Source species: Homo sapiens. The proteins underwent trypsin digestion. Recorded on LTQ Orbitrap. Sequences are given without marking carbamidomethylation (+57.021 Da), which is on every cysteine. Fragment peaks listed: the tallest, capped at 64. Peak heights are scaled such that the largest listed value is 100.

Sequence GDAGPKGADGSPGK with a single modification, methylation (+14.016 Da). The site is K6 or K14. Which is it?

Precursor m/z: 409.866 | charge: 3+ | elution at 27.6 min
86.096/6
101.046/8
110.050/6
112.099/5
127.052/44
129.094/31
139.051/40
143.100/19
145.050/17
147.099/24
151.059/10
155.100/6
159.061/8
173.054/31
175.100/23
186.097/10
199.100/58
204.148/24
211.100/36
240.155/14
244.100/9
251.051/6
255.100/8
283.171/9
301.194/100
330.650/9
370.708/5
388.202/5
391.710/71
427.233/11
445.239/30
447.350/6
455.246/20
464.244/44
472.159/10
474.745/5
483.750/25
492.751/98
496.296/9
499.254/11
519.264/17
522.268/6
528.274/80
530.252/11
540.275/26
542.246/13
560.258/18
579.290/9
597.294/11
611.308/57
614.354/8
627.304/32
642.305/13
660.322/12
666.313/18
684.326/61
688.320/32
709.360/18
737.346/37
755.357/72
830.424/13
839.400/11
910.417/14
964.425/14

The position is K6, as in GDAGPK[+14.0157]GADGSPGK. The ions y5 at 445.239, b6 at 540.275 and y8 at 688.320 fit K6 and not K14.

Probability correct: 90%
Fragment matches:
492.751,y11++
528.274,y12++
464.244,y10++
688.320,y8
173.054,b2
445.239,y5
540.275,b6
483.750,y11-H2O++
455.246,y10-H2O++
560.258,y6
519.264,y12-H2O++
830.424,y9
542.246,y6-H2O
427.233,y5-H2O
597.294,b7
186.097,y4-NH3++
579.290,b7-H2O
522.268,b6-H2O